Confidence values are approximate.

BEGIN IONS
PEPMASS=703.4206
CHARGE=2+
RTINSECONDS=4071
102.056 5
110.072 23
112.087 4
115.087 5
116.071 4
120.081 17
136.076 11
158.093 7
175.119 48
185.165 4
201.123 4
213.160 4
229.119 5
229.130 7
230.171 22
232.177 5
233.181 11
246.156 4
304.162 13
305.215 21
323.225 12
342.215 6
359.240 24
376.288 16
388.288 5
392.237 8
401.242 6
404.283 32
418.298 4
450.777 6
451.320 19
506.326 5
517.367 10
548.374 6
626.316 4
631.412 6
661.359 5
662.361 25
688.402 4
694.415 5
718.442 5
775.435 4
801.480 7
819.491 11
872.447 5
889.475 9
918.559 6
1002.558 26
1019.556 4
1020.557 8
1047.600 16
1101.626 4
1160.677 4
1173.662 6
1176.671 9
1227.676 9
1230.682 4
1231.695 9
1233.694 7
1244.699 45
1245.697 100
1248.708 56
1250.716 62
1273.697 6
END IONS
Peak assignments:
y1 +R: 175.119
y2 +A: 246.156
y3 +L: 359.240
y6 +TVE: 688.402
y7 +S: 775.435
y8 +N: 889.475
y9 +L: 1002.558
b1 +(+304.21)-V: 404.283
b2 +L: 517.367
b3 +N: 631.412
b4 +S: 718.442
b5 +T: 819.491
b6 +V: 918.559
b7 +E: 1047.600
b8 +L: 1160.677
y1-NH3: 158.093
y2-NH3: 229.130
y3-NH3: 342.215
y8-NH3: 872.447
b5-H2O: 801.480
a1: 376.288
p-H2O²⁺: 694.415
imm(E): 102.056
imm(R-NH3): 112.087
cleaved tag: 305.215
Suggested sequence: (+304.21)-VLNSTVELAR
Certainty: very high, 99%
Mods: a TMTpro tag on the N-terminus
Calculated monoisotopic mass: 1404.8261 Da
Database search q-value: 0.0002
From protein: Serine/threonine-protein kinase Nek1 (NEK1, Q96PY6)
Species: Homo sapiens
Observed mass: 1404.827 Da
Residues the ladder does not order: none

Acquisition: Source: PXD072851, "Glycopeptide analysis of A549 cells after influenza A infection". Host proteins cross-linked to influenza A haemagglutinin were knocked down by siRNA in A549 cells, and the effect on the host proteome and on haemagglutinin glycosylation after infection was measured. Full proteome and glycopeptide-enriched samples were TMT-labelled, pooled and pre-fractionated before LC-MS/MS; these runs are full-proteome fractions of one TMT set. Experimental condition: organism: Homo sapiens; influenza A virus; strain: A549; material: cells; fraction: F14. Proteolytic enzyme: trypsin. Fragmentation mode: HCD.